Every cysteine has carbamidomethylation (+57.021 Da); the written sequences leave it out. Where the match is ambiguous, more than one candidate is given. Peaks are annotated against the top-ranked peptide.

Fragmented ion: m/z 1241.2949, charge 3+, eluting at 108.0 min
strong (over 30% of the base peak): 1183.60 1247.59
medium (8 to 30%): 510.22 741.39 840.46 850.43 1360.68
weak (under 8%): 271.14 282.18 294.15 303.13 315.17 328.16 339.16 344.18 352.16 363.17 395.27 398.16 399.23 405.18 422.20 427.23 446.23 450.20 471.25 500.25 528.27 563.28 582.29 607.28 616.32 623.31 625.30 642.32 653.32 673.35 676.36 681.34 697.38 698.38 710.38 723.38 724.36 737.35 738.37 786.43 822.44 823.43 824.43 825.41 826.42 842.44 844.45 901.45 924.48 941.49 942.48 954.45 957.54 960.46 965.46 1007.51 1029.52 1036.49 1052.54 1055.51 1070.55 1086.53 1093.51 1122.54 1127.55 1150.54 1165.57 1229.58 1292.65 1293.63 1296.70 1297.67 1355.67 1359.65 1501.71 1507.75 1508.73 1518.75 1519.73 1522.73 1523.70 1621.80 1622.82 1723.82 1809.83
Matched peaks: 294.15: y2 +M[+15.9949]K; 510.22: y4 +SE; 623.31: y5 +I; 737.35: y7 +GG; 850.43: y8 +L; 965.46: y9 +D; 1036.49: y10 +A; 1093.51: y11 +G; 1150.54: y12 +G; 1247.59: y13 +P; 1360.68: y14 +L; 1507.75: y15 +F; 1621.80: y16 +N; 271.14: b3 +AAQ; 328.16: b4 +G; 427.23: b5 +V; 642.32: b7 +TN; 741.39: b8 +V; 840.46: b9 +V; 941.49: b10 +T; 1070.55: b11 +E; 1127.55: b12 +G; 1355.67: b14 +ID; 1518.75: b15 +Y; 405.18: y3-H2O; 446.23: y4-CH4SO; 673.35: y7-CH4SO; 786.43: y8-CH4SO; 1029.52: y11-CH4SO; 1086.53: y12-CH4SO; 1183.60: y13-CH4SO; 1229.58: y13-H2O; 625.30: b7-NH3; 723.38: b8-H2O; 724.36: b8-NH3; 822.44: b9-H2O; 823.43: b9-NH3; 924.48: b10-NH3; 1052.54: b11-H2O; 1501.71: b15-NH3; 399.23: a5; 282.18: int(PAL); 303.13: int(STN); 315.17: int(VTN); 363.17: int(TNF); 395.27: int(PALL); 398.16: int(PGGAD); 450.20: int(STNF); 1622.82: y16 13C
Proposed peptide: AAQGVTNVVTEGIDYPALLSTNFLPGGADLGGISEM[+15.9949]K, 0.99
Formula: C163H261N41O56S
Monoisotopic mass: 3720.8557 Da
Intensity explained: 77%
Cleavages seen: 24 of 36
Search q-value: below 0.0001
Protein: cutinase (SMACR_04107, A0A8S8ZK85)

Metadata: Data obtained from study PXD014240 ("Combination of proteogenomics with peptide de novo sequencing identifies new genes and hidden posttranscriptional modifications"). The biological material was derived from Sordaria macrospora. The sample: strain: R19027 (wild type); genotype: wild type; genome: PRJNA391581; material: mycelium; time: 7 days; medium: BMM liquid medium; method: trypsin digestion, pH 8. The enzyme used for digestion was trypsin.